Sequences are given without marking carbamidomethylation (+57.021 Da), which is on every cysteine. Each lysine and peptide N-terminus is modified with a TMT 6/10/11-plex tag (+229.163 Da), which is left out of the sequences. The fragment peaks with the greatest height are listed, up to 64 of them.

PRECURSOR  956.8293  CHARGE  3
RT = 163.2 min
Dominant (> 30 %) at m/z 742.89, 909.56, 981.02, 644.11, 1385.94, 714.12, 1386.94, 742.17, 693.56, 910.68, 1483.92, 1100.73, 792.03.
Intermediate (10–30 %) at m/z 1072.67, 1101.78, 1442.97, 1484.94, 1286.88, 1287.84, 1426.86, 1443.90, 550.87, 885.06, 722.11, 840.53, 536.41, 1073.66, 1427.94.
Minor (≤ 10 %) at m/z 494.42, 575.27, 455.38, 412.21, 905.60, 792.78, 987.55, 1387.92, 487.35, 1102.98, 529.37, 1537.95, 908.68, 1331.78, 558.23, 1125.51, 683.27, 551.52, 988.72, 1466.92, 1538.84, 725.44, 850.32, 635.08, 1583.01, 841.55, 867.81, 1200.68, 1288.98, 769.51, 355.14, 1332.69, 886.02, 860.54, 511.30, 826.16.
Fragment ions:
536.41	y2
909.56	y5
455.38	y5^2+
1072.67	y6
1200.68	y7
1426.86	y9
714.12	y9^2+
1483.92	y10
742.17	y10^2+
1583.01	y11
792.03	y11^2+
885.06	y12^2+
529.37	b3
725.44	b5
840.53	b6
987.55	b7
494.42	b7^2+
1100.73	b8
1286.88	b9
644.11	b9^2+
1385.94	b10
693.56	b10^2+
1442.97	b11
722.11	b11^2+
1466.92	y10-17
826.16	b13-18^2+
841.55	b6 13C
910.68	y5 13C
988.72	b7 13C
1073.66	y6 13C
1101.78	b8 13C
1287.84	b9 13C
1386.94	b10 13C
1427.94	y9 13C
1443.90	b11 13C
1484.94	y10 13C
ID: AVEPVDFLWVGPEQYPEFCK
Conf.: 99%
Chemical formula: C130[13C]8H200N26[15N]2O36S | Calculated monoisotopic mass: 2867.4610 Da | Explained intensity: 71% | Bond coverage: 12 of 19 | Taxon: Paratrimastix pyriformis | Residues the ladder does not order: A1-E3, P4-V5, P12-E13, P16-F18, C19-K20

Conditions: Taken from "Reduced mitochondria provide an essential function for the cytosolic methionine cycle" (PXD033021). Sample organism: Paratrimastix pyriformis. Sample details: material: cells; tmt channels: differential centrifugation subcellular fractions (LOPIT). Enzyme: trypsin. MS instrument: Orbitrap Fusion | fragmentation: CID. Low-resolution MS/MS; allow 0.5 m/z on fragment masses.